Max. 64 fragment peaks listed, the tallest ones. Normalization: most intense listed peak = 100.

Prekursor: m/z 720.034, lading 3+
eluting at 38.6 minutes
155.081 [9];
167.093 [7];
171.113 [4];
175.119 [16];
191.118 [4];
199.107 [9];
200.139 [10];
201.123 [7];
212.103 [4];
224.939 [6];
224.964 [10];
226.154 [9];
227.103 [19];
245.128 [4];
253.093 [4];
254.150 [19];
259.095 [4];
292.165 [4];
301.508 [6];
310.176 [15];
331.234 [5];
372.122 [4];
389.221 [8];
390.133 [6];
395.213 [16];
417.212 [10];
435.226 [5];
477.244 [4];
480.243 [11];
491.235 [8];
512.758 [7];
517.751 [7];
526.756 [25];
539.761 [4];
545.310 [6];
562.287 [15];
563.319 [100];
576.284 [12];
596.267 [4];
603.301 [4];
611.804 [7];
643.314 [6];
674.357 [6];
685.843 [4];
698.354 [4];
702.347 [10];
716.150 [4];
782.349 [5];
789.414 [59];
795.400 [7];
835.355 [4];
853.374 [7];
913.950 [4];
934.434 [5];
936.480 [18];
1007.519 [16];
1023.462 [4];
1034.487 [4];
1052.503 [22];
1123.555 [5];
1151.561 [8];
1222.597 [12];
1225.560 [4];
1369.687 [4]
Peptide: AKELTHDGEAVAFPEPGVYK, very likely, 90%
Elemental formula: C98H148N24O31; Matched intensity: 70%; Bond coverage: 9 of 19; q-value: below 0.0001; Precursor neutral mass: 2157.080 Da
Fragment assignments: int. PG at 155.081, int. AV at 171.113, int. PE-CO at 199.107, b2 at 200.139, int. PE at 227.103, int. FP at 245.128, int. HD at 253.093, int. PGV at 254.150, y2-H2O at 292.165, y2 at 310.176, int. AVAF at 389.221, y7++ at 395.213, int. PGVY at 417.212, int. PEPGV at 480.243, b9++ at 491.235, b10-H2O++ at 517.751, b10++ at 526.756, y5 at 563.319, b11++ at 576.284, b12-NH3++ at 603.301, b12++ at 611.804, y6-H2O at 674.357, y7 at 789.414, b7 at 795.400, y8 at 936.480, y9 at 1007.519, b10-H2O at 1034.487, b10 at 1052.503, b11 at 1151.561, b12 at 1222.597, b13 at 1369.687

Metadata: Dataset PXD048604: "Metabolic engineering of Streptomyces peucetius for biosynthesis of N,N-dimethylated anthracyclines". Species sampled: Streptomyces peucetius subsp. caesius. The proteins were cleaved with trypsin. Instrument = Q Exactive HF; fragmentation = HCD.